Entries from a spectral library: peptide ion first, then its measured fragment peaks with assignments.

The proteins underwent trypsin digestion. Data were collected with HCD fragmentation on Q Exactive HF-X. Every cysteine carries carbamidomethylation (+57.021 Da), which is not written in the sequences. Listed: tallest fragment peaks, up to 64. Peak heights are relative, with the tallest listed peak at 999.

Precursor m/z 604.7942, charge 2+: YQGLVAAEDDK
84.045 98 E-H2O immonium
84.081 225 K-NH3 immonium
86.097 542 L/I immonium
101.071 114 Q immonium
102.055 75 E immonium
110.071 265
115.087 54
120.081 135
129.102 372 y1-H2O
130.086 134 y1-NH3
133.042 67
136.075 999 Y immonium
143.118 177
147.044 60
147.113 240 y1
158.094 57
159.076 74
171.113 76
173.129 54
175.119 255
181.096 368
185.164 78
187.108 143
201.124 79
215.139 86
215.883 302
215.908 58
216.098 109
218.150 73
249.159 85
257.139 80
262.139 104 y2
272.172 61
275.102 87 b2-NH3
285.130 68
286.136 74
292.128 214 b2
294.180 72
349.150 155 b3
377.167 72 y3
405.628 65
433.167 182
448.171 59
455.172 98
482.701 273
488.699 55
492.280 126
497.197 58
497.707 136
498.199 59
514.253 58 y10-H2O²⁺
522.220 73
531.226 185
546.231 101
559.732 79
569.294 66
577.250 118 y5
648.281 261 y6
747.350 160 y7
776.426 56
892.434 69
917.457 365 y9
923.441 92
1070.496 53
Estimated probability: 0.99

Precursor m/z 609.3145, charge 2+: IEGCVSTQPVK
86.097 999 L/I immonium
101.071 95 Q immonium
102.055 89 E immonium
104.053 66
110.071 80
120.081 85
129.066 56
129.102 342 y1-H2O
130.086 131 y1-NH3
133.042 59 C(cam) immonium
136.075 170
143.118 45
145.097 112
147.113 334 y1
173.092 59
173.128 79
175.118 148
197.128 75 int(PV)
199.182 58
200.103 121
201.124 160
207.112 46
215.139 629 a2
218.060 84 int(GC)
226.120 41 int(QP)
235.108 62
239.095 74
243.108 56
243.133 342 b2
258.144 36
278.153 59
294.180 262
295.184 291
299.062 80
300.154 65 b3
304.988 54
315.130 214
317.182 35
329.090 87
332.164 40
343.233 322 y3
355.069 300
409.205 104
410.210 208
435.209 73
454.264 53 y4-NH3
457.253 36
471.292 37 y4
507.068 41
538.262 38
565.607 120
572.341 51 y5
591.289 70
592.285 72
611.389 36
659.371 267 y6
707.347 79
758.437 188 y7
804.356 65
918.462 65 y8
975.493 446 y9
977.470 52
1104.524 141 y10
1106.498 52
Estimated probability: 0.99